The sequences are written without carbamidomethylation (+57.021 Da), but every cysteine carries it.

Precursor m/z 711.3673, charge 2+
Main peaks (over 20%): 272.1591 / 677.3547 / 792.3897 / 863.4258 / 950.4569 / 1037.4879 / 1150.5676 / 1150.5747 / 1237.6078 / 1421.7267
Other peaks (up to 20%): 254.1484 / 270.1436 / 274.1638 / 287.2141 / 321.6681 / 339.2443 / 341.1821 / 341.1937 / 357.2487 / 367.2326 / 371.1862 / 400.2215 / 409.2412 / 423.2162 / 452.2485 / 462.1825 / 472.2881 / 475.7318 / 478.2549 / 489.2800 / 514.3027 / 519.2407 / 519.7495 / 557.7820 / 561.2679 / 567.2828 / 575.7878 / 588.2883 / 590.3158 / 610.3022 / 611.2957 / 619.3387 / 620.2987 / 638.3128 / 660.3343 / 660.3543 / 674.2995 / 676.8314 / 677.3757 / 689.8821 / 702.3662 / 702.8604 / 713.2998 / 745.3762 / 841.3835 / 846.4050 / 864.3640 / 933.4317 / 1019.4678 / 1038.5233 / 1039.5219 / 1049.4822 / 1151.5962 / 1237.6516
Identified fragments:
489.2800  y4
590.3158  y5
677.3547  y6
792.3897  y7
863.4258  y8
950.4569  y9
475.7318  y9++
1037.4879  y10
519.2407  y10++
1150.5676  y11
575.7878  y11++
1237.6078  y12
272.1591  b3
745.3762  b8
660.3343  y6-NH3
846.4050  y8-NH3
423.2162  y8-H2O++
933.4317  y9-NH3
1019.4678  y10-H2O
567.2828  y11-NH3++
610.3022  y12-H2O++
254.1484  b3-H2O
367.2326  b4-H2O
702.3662  precursor-H2O++
702.8604  precursor-NH3++
1421.7267  precursor
Likeliest peptide: ALSLSSADSTDAKR - 99%
Chemical formula: C57H100N18O24; Calculated monoisotopic mass: 1420.7158 Da; Intensity explained: 73%; Backbone bonds with an ion: 9 of 13; Taxon: Mus musculus; Order not shown by the fragments: A1-L2, D11-R14

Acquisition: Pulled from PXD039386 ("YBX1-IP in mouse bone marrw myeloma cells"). The sample analysed here came from Mus musculus. Conditions of this sample: material: bone marrow myeloma cells; treatment: immunoprecipitation with anti-YBX1 antibody; extract: YBX1 immunoprecipitate, in-gel trypsin digest. Digestion: trypsin. Peptides were fragmented with CID and the spectra were recorded on Q Exactive HF.